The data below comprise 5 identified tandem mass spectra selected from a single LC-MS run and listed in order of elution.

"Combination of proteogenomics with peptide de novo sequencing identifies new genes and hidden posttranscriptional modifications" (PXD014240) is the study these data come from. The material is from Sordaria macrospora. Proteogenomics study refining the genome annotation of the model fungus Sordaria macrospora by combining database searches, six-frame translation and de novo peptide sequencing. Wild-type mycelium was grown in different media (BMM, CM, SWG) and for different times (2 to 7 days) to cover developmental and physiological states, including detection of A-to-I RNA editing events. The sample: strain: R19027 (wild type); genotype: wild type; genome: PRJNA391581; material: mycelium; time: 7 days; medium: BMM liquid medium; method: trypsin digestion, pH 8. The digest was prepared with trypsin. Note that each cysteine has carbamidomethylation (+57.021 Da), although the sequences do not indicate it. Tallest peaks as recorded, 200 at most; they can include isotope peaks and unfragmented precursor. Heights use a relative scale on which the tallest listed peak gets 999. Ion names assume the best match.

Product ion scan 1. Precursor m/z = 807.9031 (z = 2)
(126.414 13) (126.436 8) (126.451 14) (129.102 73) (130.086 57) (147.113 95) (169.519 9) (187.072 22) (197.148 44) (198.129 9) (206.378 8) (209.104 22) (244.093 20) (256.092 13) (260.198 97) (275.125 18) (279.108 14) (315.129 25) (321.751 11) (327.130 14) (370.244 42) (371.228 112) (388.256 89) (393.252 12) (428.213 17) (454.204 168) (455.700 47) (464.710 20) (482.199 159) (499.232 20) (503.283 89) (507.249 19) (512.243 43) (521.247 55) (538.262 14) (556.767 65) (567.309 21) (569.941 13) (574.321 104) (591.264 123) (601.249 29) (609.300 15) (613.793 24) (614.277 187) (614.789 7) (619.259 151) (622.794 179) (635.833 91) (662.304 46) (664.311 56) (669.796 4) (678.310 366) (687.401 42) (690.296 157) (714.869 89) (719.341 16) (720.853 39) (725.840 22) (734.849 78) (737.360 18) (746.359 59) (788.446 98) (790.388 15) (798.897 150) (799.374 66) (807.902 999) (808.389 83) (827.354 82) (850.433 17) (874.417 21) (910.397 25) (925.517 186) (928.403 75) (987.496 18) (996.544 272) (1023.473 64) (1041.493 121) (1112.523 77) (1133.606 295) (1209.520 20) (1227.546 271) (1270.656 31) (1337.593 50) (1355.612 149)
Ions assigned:
- y1-H2O, 129.102
- y1-NH3, 130.086
- y1, 147.113
- b2, 187.072
- internal-AH, 209.104
- internal-DQ, 244.093
- b3-H2O, 256.092
- y2, 260.198
- internal-HH, 275.125
- internal-ADQ, 315.129
- b4-H2O, 327.130
- y3-H2O, 370.244
- y3-NH3, 371.228
- y3, 388.256
- internal-IADQ, 428.213
- a5, 454.204
- b9-H2O²⁺, 455.700
- b9²⁺, 464.710
- b5, 482.199
- y4, 503.283
- b10-H2O²⁺, 512.243
- b10²⁺, 521.247
- b11²⁺, 556.767
- y10²⁺, 567.309
- y5, 574.321
- a6, 591.264
- b6-H2O, 601.249
- b12²⁺, 614.277
- b6, 619.259
- y11²⁺, 635.833
- a7, 662.304
- b13-NH3²⁺, 669.796
- b13²⁺, 678.310
- y6, 687.401
- b7, 690.296
- y13²⁺, 714.869
- b14-H2O²⁺, 725.840
- b14²⁺, 734.849
- y7, 788.446
- p-H2O²⁺, 798.897
- p²⁺, 807.902
- b8, 827.354
- b9-H2O, 910.397
- y8, 925.517
- b9, 928.403
- y9, 996.544
- b10-H2O, 1023.473
- b10, 1041.493
- b11, 1112.523
- y10, 1133.606
- b12, 1227.546
- y11, 1270.656
- b13-H2O, 1337.593
- b13, 1355.612
Proposed sequence: GESAHHAHTIADQIK [0.99]
Calculated monoisotopic mass: 1613.7910 Da
Intensity explained: 87%
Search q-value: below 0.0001

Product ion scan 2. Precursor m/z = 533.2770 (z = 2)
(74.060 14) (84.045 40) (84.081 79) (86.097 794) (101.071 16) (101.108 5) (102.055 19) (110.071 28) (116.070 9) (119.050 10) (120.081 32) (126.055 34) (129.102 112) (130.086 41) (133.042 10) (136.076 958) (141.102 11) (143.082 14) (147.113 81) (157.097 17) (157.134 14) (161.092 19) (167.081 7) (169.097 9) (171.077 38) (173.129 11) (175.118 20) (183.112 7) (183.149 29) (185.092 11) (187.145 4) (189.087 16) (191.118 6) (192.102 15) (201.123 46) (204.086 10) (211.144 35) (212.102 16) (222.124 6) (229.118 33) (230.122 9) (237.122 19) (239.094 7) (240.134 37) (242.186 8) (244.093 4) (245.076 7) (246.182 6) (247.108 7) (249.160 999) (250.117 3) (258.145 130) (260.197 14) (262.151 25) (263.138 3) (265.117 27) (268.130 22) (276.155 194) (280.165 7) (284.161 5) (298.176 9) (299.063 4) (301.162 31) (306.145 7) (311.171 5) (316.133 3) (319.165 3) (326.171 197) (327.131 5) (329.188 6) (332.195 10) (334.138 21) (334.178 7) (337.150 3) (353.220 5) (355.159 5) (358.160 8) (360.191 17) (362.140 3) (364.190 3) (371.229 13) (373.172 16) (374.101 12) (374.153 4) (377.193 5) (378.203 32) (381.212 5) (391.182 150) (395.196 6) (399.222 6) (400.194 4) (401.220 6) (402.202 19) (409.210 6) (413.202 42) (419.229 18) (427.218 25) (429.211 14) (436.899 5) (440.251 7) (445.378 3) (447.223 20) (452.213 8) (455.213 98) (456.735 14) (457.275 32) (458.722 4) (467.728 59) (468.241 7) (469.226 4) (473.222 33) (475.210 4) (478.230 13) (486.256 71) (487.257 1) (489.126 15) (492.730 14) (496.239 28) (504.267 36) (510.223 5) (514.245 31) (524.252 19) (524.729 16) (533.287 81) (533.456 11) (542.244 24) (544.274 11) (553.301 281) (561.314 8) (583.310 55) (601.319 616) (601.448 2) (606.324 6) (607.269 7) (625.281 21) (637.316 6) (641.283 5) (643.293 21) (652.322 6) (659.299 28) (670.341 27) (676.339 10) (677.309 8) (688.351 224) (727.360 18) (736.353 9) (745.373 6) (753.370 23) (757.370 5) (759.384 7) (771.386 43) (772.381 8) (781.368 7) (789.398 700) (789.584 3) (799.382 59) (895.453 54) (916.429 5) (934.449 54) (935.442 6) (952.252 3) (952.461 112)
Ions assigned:
- imm. T, 74.060
- imm. E-H2O, 84.045
- imm. K-NH3, 84.081
- imm. L/I, 86.097
- imm. K, 101.108
- imm. E, 102.055
- y1-H2O, 129.102
- y1-NH3, 130.086
- imm. Y, 136.076
- y1, 147.113
- internal-SP-CO, 157.097
- internal-TS-CO, 161.092
- internal-SP-H2O, 167.081
- internal-TS-H2O, 171.077
- internal-PL-CO, 183.149
- internal-SP, 185.092
- internal-TS, 189.087
- internal-LD-CO, 201.123
- internal-PL, 211.144
- internal-LD, 229.118
- internal-LD isotope, 230.122
- internal-YT-CO, 237.122
- internal-DE, 245.076
- internal-YT-H2O, 247.108
- a2, 249.160
- y2-H2O, 258.145
- internal-YT, 265.117
- y2, 276.155
- internal-SPL-H2O, 280.165
- internal-SPL, 298.176
- y5²⁺, 301.162
- internal-PLD, 326.171
- internal-LDE, 358.160
- b3-H2O, 360.191
- y3-H2O, 373.172
- y3-NH3, 374.153
- b3, 378.203
- y3, 391.182
- internal-TSPL, 399.222
- internal-SPLD, 413.202
- b4-H2O, 447.223
- internal-PLDE, 455.213
- y8-H2O²⁺, 467.728
- y4-H2O, 486.256
- y4-H2O isotope, 487.257
- y4, 504.267
- b5-H2O, 544.274
- y5-H2O, 583.310
- y5, 601.319
- y6-H2O, 670.341
- y6, 688.351
- y7-H2O, 771.386
- y7, 789.398
- y8-H2O, 934.449
- y8, 952.461
Proposed sequence: LYTSPLDEK [0.99]
Calculated monoisotopic mass: 1064.5390 Da
Intensity explained: 80%
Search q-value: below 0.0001

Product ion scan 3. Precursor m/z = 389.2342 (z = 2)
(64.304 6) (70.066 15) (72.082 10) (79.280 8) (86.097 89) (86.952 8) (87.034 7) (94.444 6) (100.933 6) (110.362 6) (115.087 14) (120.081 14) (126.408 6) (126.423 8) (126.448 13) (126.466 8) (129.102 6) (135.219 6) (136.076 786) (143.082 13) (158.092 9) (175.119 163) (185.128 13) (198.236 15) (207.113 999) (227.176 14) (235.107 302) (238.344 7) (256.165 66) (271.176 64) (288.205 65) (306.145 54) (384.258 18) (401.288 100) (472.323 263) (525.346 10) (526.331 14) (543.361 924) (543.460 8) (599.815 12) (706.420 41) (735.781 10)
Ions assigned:
- imm. L/I, 86.097
- internal-AA-CO, 115.087
- imm. Y, 136.076
- internal-AA, 143.082
- y1-NH3, 158.092
- y1, 175.119
- internal-AL, 185.128
- a2, 207.113
- internal-LL, 227.176
- b2, 235.107
- internal-AAL, 256.165
- y2-NH3, 271.176
- y2, 288.205
- b3, 306.145
- y3-NH3, 384.258
- y3, 401.288
- y4, 472.323
- y5-NH3, 526.331
- y5, 543.361
- y6, 706.420
Proposed sequence: AYAALLR [0.99]
Calculated monoisotopic mass: 776.4545 Da
Intensity explained: 95%
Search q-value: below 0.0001

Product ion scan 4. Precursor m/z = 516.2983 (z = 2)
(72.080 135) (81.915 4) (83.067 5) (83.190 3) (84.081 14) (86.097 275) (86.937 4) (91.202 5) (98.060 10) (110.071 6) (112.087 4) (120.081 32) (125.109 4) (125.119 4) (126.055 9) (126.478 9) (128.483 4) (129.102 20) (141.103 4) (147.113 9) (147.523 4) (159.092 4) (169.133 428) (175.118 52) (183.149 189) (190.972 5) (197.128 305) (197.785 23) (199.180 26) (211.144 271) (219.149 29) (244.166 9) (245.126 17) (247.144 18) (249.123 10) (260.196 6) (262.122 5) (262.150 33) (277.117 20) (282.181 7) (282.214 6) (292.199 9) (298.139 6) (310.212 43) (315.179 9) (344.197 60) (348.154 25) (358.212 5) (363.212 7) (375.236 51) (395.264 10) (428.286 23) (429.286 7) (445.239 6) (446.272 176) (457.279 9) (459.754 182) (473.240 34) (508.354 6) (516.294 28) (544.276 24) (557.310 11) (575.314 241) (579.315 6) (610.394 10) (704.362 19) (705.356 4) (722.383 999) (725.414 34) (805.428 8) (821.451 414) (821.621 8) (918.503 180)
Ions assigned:
- imm. V, 72.080
- imm. L/I, 86.097
- imm. R-NH3, 112.087
- imm. F, 120.081
- internal-PV-CO, 169.133
- y1, 175.118
- a2, 183.149
- internal-PV, 197.128
- b2, 211.144
- internal-VF-CO, 219.149
- y2-NH3, 245.126
- internal-VF, 247.144
- internal-FE-CO, 249.123
- y2, 262.150
- internal-FE, 277.117
- a3, 282.214
- b3-H2O, 292.199
- b3, 310.212
- internal-PVF, 344.197
- internal-FEA, 348.154
- y3-NH3, 358.212
- y3, 375.236
- a4, 429.286
- y4, 446.272
- b4, 457.279
- y8²⁺, 459.754
- internal-PVFE, 473.240
- p²⁺, 516.294
- internal-PVFEA, 544.276
- y5, 575.314
- y6-NH3, 705.356
- y6, 722.383
- y7, 821.451
- y8, 918.503
Proposed sequence: LPVFEAISR [0.99]
Calculated monoisotopic mass: 1030.5811 Da
Intensity explained: 92%
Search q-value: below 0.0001

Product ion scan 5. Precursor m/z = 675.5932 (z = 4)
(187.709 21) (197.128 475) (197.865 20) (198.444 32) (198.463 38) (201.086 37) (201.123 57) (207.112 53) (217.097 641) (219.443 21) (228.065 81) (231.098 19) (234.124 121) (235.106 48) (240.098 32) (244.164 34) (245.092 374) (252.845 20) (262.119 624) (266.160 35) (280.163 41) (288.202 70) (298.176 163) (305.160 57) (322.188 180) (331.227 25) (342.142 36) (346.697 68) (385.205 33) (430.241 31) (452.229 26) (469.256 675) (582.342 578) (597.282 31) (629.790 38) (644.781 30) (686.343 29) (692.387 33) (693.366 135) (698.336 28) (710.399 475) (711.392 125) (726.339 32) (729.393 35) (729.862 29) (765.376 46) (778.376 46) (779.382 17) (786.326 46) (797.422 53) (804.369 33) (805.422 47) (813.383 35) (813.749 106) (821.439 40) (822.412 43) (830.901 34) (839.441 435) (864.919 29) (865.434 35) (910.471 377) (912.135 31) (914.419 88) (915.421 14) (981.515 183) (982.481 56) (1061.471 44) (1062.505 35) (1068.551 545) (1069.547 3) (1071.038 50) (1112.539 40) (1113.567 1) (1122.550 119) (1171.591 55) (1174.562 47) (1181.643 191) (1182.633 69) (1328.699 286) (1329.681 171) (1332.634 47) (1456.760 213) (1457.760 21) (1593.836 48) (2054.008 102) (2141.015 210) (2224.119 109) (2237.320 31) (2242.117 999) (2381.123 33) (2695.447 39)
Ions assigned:
- internal-PV, 197.128
- internal-AE, 201.086
- internal-VT, 201.123
- internal-TE, 231.098
- a2, 234.124
- b2-NH3, 245.092
- b2, 262.119
- internal-HK, 266.160
- internal-PVT-H2O, 280.163
- internal-PVT, 298.176
- y2-NH3, 305.160
- y2, 322.188
- b3-NH3, 342.142
- internal-PVTS, 385.205
- y3-NH3, 452.229
- y3, 469.256
- y4, 582.342
- y5-NH3, 693.366
- y5, 710.399
- y6-H2O, 821.439
- y6-NH3, 822.412
- y6, 839.441
- y7, 910.471
- y8, 981.515
- y9, 1068.551
- y9 isotope, 1069.547
- y18²⁺, 1071.038
- y10, 1181.643
- y11, 1328.699
- y19-H2O, 2224.119
- y19, 2242.117
Proposed sequence: FNPVTSTETEHKFLSAAEQLFFR [0.99]
Calculated monoisotopic mass: 2698.3391 Da
Intensity explained: 67%
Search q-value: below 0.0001